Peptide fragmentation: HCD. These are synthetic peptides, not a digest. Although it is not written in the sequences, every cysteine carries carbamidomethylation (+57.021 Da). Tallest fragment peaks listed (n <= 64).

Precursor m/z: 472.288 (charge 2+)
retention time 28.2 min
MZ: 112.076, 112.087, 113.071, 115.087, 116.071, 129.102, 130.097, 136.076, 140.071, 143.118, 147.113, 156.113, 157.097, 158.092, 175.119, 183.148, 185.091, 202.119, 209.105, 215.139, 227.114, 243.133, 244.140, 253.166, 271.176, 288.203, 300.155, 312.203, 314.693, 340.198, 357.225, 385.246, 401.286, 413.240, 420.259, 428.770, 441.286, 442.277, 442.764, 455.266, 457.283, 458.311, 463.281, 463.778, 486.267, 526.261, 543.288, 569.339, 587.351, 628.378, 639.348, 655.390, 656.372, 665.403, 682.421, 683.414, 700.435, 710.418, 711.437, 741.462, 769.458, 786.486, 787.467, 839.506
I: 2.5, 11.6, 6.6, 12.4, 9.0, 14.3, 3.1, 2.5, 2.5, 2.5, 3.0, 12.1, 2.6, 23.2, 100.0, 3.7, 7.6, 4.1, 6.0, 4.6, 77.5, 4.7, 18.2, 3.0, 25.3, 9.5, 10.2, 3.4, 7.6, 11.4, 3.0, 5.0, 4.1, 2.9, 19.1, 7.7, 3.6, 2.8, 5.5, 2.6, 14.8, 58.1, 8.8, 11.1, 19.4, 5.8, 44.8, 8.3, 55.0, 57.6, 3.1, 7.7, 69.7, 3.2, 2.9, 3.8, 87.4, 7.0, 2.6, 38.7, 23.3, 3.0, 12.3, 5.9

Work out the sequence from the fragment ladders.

At charge 2+, a precursor m/z of 472.288 gives a neutral mass of 942.561 Da.

y fragments, read from the C-terminus, starting with one water and one proton (19.018):
y1 175.119: +156.101 = R
y2 288.203: +113.084 = L/I
y3 401.286: +113.083 = L/I
y4 458.311: +57.025 = G
y5 587.351: +129.040 = E
y6 700.435: +113.084 = L/I
From: last y ion; to: whole peptide (MH+); difference: 243.13 = a gap (could be D + K, or R + S, in either order)

The b-ion series, read from the N-terminus, with a start of 1.007 (one proton):
b2 244.140: +243.133 = a gap (could be D + K, or R + S, in either order)
b3 357.225: +113.085 = L/I
b4 486.267: +129.042 = E
b5 543.288: +57.021 = G
b6 656.372: +113.084 = L/I
b7 769.458: +113.086 = L/I
Step from the final b ion to the whole peptide (MH+ - H2O): 156.10 = R

Sequence with mass gaps: (243.133 Da)LEGLLR. L is written for L/I.

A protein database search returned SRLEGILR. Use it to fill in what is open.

- SR: calculated 243.133, observed 243.133
Peptide mass: 942.561 Da (calculated).

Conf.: 0.99
Marked peaks: 175.119 y1, 288.203 y2, 401.286 y3, 458.311 y4, 587.351 y5, 700.435 y6, 428.770 y7++, 244.140 b2, 357.225 b3, 486.267 b4, 543.288 b5, 656.372 b6, 769.458 b7, 158.092 y1-NH3, 271.176 y2-NH3, 441.286 y4-NH3, 569.339 y5-H2O, 682.421 y6-H2O, 683.414 y6-NH3, 839.506 y7-NH3, 420.259 y7-NH3++, 227.114 b2-NH3, 340.198 b3-NH3, 526.261 b5-NH3, 639.348 b6-NH3, 628.378 a6, 741.462 a7, 463.281 p-H2O++, 463.778 p-NH3++, 215.139 internal LE-CO, 243.133 internal LE, 300.155 internal LEG, 413.240 internal LEGI, 112.087 imm. R-NH3